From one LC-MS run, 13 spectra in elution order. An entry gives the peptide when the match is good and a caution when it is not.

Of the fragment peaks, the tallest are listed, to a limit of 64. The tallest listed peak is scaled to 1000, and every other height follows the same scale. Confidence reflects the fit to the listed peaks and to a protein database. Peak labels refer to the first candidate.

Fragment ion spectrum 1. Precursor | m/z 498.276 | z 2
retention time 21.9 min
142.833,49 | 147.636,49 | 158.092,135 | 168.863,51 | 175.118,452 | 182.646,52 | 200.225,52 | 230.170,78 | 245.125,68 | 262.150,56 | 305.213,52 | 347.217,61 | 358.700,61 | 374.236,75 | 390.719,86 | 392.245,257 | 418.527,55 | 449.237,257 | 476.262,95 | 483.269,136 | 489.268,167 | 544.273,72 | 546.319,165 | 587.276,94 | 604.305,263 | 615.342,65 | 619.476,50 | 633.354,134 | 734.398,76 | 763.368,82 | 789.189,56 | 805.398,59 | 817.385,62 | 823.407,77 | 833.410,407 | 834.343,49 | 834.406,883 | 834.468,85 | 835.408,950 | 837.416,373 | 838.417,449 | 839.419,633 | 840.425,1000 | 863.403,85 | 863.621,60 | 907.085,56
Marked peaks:
175.12  y1
262.15  y2
604.31  y6
392.25  b1
546.32  b3
633.35  b4
734.40  b5
158.09  y1-NH3
245.13  y2-NH3
587.28  y6-NH3
615.34  b4-H2O
489.27  precursor-H2O 2+
305.21  cleaved tag
Sequences that fit: {"(tmtpro)-SPGSTSR": "80%", "anything else": "20%"}

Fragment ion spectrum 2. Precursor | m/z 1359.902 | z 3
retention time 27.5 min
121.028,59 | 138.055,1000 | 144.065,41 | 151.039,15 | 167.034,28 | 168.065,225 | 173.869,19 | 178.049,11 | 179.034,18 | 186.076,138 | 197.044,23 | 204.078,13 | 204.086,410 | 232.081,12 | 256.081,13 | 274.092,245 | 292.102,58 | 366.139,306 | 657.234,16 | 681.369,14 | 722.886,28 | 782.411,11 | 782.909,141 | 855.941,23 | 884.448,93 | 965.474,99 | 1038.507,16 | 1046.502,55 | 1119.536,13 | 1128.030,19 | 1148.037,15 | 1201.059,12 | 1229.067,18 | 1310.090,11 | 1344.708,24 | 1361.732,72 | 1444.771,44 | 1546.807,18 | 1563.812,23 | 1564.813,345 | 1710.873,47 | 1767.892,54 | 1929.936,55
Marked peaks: -
Sequences that fit: none found

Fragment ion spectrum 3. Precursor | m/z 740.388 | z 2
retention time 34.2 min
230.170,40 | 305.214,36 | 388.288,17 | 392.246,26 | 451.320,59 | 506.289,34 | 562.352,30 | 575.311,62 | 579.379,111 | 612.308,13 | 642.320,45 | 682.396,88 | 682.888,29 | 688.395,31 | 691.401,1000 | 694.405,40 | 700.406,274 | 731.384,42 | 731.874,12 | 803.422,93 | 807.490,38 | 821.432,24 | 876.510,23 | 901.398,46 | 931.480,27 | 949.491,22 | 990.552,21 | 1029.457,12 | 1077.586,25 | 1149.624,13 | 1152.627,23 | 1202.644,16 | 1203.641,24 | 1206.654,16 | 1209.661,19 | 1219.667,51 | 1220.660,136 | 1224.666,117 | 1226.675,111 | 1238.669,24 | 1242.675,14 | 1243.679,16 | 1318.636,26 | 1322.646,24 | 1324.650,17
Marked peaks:
451.32  y1
579.38  y2
694.41  y3
807.49  y4
392.25  b1
506.29  b2
901.40  b5
1029.46  b6
562.35  y2-NH3
876.51  y5-H3PO4
990.55  y6-H3PO4
575.31  b3-H3PO4
688.40  b4-H3PO4
803.42  b5-H3PO4
931.48  b6-H3PO4
691.40  precursor-H3PO4 2+
731.38  precursor-H2O 2+
731.87  precursor-NH3 2+
305.21  cleaved tag
Sequences that fit: {"(tmtpro)-SNS(ph)LDQK(tmtpro)": "99%"}

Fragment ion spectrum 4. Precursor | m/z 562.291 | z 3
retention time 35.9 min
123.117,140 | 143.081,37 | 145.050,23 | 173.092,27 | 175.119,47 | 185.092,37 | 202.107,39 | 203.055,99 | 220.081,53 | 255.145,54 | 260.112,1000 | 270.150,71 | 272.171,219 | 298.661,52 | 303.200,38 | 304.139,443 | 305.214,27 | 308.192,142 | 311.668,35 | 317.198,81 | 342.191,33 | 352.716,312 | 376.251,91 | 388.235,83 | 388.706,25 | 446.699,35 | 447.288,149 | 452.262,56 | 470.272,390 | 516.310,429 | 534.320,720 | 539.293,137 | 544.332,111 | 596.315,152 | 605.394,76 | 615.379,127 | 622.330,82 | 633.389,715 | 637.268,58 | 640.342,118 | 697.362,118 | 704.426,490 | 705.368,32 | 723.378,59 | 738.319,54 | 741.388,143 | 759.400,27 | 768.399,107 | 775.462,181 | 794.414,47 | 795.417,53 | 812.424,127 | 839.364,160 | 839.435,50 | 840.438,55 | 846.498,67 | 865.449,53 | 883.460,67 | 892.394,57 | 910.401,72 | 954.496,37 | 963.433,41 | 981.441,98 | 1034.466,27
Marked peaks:
175.12  y1
272.17  y2
470.27  y4
637.27  y5
738.32  y6
839.36  y7
910.40  y8
981.44  y9
376.25  b1
447.29  b2
534.32  b3
633.39  b4
704.43  b5
775.46  b6
846.50  b7
255.15  y2-NH3
452.26  y4-H2O
539.29  y5-H3PO4
270.15  y5-H3PO4 2+
640.34  y6-H3PO4
741.39  y7-H3PO4
812.42  y8-H3PO4
892.39  y8-H2O
446.70  y8-H2O 2+
883.46  y9-H3PO4
963.43  y9-H2O
954.50  y10-H3PO4
1034.47  y10-H2O
516.31  b3-H2O
615.38  b4-H2O
605.39  a4
143.08  internal AA
173.09  internal AT
305.21  cleaved tag
Sequences that fit: {"(tmtpro)-AASVAAATTS(ph)PTPR": "98%"}

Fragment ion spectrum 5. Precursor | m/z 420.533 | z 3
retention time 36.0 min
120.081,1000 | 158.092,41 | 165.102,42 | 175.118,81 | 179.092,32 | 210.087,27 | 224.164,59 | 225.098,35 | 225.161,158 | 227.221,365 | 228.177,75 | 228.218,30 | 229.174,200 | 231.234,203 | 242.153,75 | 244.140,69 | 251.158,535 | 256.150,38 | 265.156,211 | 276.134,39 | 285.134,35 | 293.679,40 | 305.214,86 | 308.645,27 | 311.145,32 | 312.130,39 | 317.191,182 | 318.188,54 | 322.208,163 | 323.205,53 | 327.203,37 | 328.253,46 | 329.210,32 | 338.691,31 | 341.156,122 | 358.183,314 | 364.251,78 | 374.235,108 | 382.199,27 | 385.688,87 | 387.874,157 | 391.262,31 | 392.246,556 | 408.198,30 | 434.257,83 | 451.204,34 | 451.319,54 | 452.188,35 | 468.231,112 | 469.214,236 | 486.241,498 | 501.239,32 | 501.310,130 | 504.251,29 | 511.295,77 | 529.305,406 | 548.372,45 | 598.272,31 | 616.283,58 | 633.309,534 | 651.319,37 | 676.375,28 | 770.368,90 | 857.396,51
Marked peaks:
175.12  y1
392.25  b1
529.31  b2
265.16  b2 2+
676.38  b3
338.69  b3 2+
158.09  y1-NH3
244.14  y2-H3PO4
358.18  y3-H3PO4
486.24  y4-H3PO4
633.31  y5-H3PO4
770.37  y6-H3PO4
385.69  y6-H3PO4 2+
511.30  b2-H2O
256.15  b2-H2O 2+
364.25  a1
501.31  a2
387.87  precursor-H3PO4 3+
276.13  internal FQ
285.13  internal HF
120.08  imm F
305.21  cleaved tag
Sequences that fit: {"(tmtpro)-SHFQNS(ph)R": "85%", "anything else": "15%"}

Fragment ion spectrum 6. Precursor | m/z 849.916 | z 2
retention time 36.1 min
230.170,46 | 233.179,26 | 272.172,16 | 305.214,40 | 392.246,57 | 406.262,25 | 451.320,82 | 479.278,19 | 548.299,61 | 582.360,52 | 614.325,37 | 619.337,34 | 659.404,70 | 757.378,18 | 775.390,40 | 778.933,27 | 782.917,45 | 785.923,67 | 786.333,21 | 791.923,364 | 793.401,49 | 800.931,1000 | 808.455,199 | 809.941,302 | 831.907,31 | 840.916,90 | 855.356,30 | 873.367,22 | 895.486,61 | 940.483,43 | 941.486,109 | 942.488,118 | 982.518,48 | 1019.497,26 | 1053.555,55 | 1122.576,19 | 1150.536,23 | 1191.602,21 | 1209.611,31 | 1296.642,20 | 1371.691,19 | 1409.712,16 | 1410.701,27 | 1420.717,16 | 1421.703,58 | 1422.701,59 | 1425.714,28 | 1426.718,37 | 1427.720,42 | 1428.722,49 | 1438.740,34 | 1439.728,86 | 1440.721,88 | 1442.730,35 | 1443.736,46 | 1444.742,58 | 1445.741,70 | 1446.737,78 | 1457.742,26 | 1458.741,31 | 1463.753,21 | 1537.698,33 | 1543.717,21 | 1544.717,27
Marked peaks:
451.32  y1
582.36  y2
808.46  y4
895.49  y5
982.52  y6
1053.56  y7
392.25  b1
479.28  b2
1122.58  y8-H3PO4
1209.61  y9-H3PO4
548.30  b3-H3PO4
619.34  b4-H3PO4
786.33  b5-H2O
793.40  b6-H3PO4
873.37  b6-H2O
1019.50  b8-H3PO4
1150.54  b9-H3PO4
800.93  precursor-H3PO4 2+
840.92  precursor-H2O 2+
305.21  cleaved tag
Sequences that fit: {"(tmtpro)-SSS(ph)ASSPEMK(tmtpro)": "98%"}

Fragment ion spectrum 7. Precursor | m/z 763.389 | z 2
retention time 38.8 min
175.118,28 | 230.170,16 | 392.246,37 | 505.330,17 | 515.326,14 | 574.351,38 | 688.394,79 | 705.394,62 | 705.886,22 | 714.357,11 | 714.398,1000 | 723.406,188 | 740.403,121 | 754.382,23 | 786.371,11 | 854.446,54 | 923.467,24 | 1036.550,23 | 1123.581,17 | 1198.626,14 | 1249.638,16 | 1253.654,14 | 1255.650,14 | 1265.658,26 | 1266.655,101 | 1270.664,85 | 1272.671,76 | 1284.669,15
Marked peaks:
175.12  y1
740.40  y7
854.45  y8
392.25  b1
505.33  b2
786.37  b4
923.47  y9-H3PO4
1036.55  y10-H3PO4
574.35  b3-H3PO4
688.39  b4-H3PO4
714.40  precursor-H3PO4 2+
754.38  precursor-H2O 2+
Sequences that fit: {"(tmtpro)-SIS(ph)NPPGSNLR": "99%"}

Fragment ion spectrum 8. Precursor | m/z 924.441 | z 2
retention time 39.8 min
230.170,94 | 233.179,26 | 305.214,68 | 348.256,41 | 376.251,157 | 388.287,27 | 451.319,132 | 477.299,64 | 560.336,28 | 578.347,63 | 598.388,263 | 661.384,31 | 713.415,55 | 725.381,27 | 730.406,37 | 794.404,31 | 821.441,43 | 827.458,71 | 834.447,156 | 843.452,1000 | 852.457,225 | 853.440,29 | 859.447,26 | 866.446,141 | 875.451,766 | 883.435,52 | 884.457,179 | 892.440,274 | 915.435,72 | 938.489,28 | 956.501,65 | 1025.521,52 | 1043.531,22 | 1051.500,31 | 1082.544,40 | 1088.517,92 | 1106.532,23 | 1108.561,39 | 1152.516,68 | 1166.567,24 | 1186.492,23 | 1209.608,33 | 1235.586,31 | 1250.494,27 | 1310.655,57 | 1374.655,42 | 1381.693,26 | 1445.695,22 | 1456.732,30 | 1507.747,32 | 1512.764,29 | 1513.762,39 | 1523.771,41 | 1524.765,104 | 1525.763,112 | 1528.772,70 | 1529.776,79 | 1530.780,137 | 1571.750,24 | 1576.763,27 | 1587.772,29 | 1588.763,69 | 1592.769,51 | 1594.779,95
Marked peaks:
451.32  y1
598.39  y2
713.42  y3
827.46  y4
956.50  y5
376.25  b1
477.30  b2
578.35  b3
725.38  b4
1250.49  b8
938.49  y5-H2O
1025.52  y6-H3PO4
1374.66  y9-H3PO4
560.34  b3-H2O
661.38  b4-CH4SO
794.40  b5-H3PO4
1152.52  b8-H3PO4
1186.49  b8-CH4SO
348.26  a1
875.45  precursor-H3PO4 2+
892.44  precursor-CH4SO 2+
915.44  precursor-H2O 2+
305.21  cleaved tag
Sequences that fit: {"(tmtpro)-ATTM(ox)S(ph)ENDFK(tmtpro)": "98%"}

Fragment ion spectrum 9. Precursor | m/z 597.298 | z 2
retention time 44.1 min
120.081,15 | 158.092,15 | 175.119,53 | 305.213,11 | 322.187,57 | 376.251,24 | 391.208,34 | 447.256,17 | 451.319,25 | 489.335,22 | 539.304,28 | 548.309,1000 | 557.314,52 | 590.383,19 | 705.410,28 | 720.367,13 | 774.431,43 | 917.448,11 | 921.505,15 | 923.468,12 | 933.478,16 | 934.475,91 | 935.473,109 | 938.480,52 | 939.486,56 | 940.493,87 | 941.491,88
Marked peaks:
175.12  y1
322.19  y2
376.25  b1
489.34  b2
590.38  b3
705.41  b4
158.09  y1-NH3
391.21  y3-H3PO4
720.37  y6-H3PO4
774.43  b5-H3PO4
921.51  b6-H3PO4
548.31  precursor-H3PO4 2+
120.08  imm F
305.21  cleaved tag
Sequences that fit: {"(tmtpro)-ALTDS(ph)FR": "99%"}

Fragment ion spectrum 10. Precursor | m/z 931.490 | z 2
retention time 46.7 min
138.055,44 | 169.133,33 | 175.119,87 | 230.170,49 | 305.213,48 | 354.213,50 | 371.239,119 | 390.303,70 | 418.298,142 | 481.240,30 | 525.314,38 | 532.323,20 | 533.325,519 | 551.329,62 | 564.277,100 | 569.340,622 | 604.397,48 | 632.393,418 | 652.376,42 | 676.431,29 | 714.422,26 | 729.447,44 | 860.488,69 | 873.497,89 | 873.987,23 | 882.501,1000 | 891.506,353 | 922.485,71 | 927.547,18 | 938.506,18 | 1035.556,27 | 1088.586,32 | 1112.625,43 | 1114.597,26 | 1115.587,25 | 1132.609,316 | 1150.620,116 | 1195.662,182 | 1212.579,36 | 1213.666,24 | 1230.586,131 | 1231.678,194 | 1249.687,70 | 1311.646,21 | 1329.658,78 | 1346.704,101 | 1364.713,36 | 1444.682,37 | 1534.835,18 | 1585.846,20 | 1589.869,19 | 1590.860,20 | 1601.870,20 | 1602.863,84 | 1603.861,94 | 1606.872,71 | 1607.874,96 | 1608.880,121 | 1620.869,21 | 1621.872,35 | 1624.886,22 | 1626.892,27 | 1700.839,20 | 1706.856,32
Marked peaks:
175.12  y1
371.24  y3
569.34  y5
1230.59  y11
1329.66  y12
1444.68  y13
418.30  b1
533.33  b2
632.39  b3
729.45  b4
927.55  b6
1112.63  b8
354.21  y3-NH3
551.33  y5-H2O
652.38  y6-H3PO4
938.51  y9-H3PO4
1035.56  y10-H3PO4
1132.61  y11-H3PO4
1212.58  y11-H2O
1231.68  y12-H3PO4
1311.65  y12-H2O
1346.70  y13-H3PO4
1195.66  b9-H3PO4
390.30  a1
604.40  a3
882.50  precursor-H3PO4 2+
922.49  precursor-H2O 2+
481.24  internal PPTAN
305.21  cleaved tag
Sequences that fit: {"(tmtpro)-IDVPPTANT(ph)PTPVR": "90%", "(tmtpro)-IDVPPTANTPT(ph)PVR": "5%"}

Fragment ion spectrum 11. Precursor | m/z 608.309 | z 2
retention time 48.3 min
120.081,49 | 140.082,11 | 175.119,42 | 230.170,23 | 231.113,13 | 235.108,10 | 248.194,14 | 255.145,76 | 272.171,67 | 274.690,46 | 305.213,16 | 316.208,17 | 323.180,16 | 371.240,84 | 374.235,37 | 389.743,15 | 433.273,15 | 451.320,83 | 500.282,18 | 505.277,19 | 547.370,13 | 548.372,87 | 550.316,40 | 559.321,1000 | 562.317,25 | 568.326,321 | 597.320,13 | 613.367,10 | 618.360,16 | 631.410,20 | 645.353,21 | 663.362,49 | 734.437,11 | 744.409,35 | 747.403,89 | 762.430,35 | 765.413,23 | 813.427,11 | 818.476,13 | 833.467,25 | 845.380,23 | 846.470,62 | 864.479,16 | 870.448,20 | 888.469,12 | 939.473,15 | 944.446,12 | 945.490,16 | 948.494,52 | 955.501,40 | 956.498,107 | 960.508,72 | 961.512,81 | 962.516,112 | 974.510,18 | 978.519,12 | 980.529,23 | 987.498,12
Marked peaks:
175.12  y1
272.17  y2
371.24  y3
500.28  y4
613.37  y5
744.41  y6
845.38  b4
944.45  b5
255.15  y2-NH3
505.28  b2-H3PO4
618.36  b3-H3PO4
747.40  b4-H3PO4
846.47  b5-H3PO4
559.32  precursor-H3PO4 2+
305.21  cleaved tag
Sequences that fit: {"(tmtpro)-S(ph)MLEVPR": "99%"}

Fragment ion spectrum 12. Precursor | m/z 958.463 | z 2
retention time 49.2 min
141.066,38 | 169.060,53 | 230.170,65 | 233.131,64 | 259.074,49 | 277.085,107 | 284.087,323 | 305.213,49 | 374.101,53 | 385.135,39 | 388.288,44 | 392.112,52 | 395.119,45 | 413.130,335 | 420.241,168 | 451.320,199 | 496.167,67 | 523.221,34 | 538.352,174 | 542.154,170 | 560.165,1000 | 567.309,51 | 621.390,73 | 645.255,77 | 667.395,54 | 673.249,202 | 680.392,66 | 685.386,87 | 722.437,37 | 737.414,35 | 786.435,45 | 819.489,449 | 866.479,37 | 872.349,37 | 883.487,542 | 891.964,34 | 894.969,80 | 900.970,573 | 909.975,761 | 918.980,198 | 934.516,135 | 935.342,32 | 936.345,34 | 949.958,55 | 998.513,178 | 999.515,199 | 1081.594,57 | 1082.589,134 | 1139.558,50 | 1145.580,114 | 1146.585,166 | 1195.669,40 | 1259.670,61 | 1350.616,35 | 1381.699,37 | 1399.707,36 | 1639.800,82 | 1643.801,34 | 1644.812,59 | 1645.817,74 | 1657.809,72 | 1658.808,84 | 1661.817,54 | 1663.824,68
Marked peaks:
451.32  y1
667.40  y3
420.24  b1
567.31  b2
680.39  b3
737.41  b4
305.21  cleaved tag
Sequences that fit: {"(tmtpro)-DFLGS(ph)SEESEK(tmtpro)": "60%", "(tmtpro)-DFLGSS(ph)EESEK(tmtpro)": "30%"}

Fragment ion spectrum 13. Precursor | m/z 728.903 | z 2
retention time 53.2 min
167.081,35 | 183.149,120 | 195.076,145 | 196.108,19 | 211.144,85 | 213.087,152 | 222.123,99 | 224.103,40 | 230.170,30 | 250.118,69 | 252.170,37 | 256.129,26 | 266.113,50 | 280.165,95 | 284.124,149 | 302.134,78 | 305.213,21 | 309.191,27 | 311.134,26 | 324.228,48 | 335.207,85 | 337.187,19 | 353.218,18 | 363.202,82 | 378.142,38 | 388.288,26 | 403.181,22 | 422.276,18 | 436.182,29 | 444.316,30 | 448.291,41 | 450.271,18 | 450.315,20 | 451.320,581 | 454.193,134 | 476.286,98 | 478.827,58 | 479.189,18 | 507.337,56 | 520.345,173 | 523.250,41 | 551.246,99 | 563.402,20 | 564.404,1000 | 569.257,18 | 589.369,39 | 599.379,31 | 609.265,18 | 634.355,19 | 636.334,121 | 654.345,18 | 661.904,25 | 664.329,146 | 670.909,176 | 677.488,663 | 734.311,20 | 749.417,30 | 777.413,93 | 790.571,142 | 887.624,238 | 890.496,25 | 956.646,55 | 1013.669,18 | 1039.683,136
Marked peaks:
451.32  y1
564.40  y2
677.49  y3
790.57  y4
887.62  y5
444.32  y5 2+
302.13  b3
403.18  b4
956.65  y6-H3PO4
478.83  y6-H3PO4 2+
213.09  b2-H2O
284.12  b3-H2O
569.26  b6-H3PO4
183.15  internal PI-CO
211.14  internal PI
324.23  internal PII
378.14  internal S(ph)PI
479.19  internal TS(ph)PI
305.21  cleaved tag
Sequences that fit: {"(ac)-TSATS(ph)PIILK(tmtpro)": "99%"}

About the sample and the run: Sample origin: Homo sapiens. Proteins were cut into peptides with trypsin. The instrument in this experiment was Orbitrap Ascend; ions were fragmented by HCD.